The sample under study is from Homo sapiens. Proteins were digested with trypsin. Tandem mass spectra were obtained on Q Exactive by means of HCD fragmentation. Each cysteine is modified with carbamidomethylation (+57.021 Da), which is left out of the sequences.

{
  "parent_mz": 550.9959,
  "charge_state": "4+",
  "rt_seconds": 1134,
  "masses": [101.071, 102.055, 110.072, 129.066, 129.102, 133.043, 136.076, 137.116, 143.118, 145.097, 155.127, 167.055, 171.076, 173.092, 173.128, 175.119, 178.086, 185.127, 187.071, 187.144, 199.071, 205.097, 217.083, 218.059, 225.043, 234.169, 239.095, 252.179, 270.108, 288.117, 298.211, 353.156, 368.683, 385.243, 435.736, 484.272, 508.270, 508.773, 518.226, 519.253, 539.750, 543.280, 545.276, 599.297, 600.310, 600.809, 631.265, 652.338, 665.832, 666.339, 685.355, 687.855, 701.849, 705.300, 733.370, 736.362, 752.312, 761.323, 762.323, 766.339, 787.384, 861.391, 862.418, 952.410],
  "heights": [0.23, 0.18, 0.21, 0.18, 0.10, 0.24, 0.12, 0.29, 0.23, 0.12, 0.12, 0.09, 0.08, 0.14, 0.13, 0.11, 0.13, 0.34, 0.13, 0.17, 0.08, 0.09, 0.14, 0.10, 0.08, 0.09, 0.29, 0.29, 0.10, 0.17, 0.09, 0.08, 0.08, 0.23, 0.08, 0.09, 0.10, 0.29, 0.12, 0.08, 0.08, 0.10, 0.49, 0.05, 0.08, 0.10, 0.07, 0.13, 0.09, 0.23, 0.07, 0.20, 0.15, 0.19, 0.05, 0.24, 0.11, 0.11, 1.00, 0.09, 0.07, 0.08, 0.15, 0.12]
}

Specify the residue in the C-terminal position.
That is arginine (R).

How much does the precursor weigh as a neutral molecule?
2199.954 Da, where the mass equals 4 times (m/z − 1.00728).

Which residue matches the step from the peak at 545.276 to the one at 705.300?
With a residue mass of 160.031, cysteine (C) with carbamidomethylation matches the gap of 160.024.

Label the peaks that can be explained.
y1 +R(+10.01) 185.127, y2 +L 298.211, y3 +S 385.243, y4 +C 545.276, y5 +C 705.300, y5²⁺ 353.156, y6 +G 762.323, y7 +V 861.391, b2 +AG 129.066, b5 +NEK(+8.01) 508.270, b7 +EE 766.339, b9 +GE 952.410, b10-H2O²⁺ 518.226, a2 101.071, GET-H2O internal 270.108, GET internal 288.117, immonium E 102.055, immonium C(cam) 133.043

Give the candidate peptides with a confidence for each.
AGNEK(+8.01)EEGETADTVGCCSLR(+10.01)
ID confidence: high, 99%

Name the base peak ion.
Peak at m/z 762.323, assigned y6: the last 6 residues (GCCSLR), charge 1+.

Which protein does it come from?
DNA topoisomerase 1 (TOP1, P11387), residues 489 to 508.

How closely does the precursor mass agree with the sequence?
Calculation gives m/z 550.9946, hence an error of +2.4 ppm.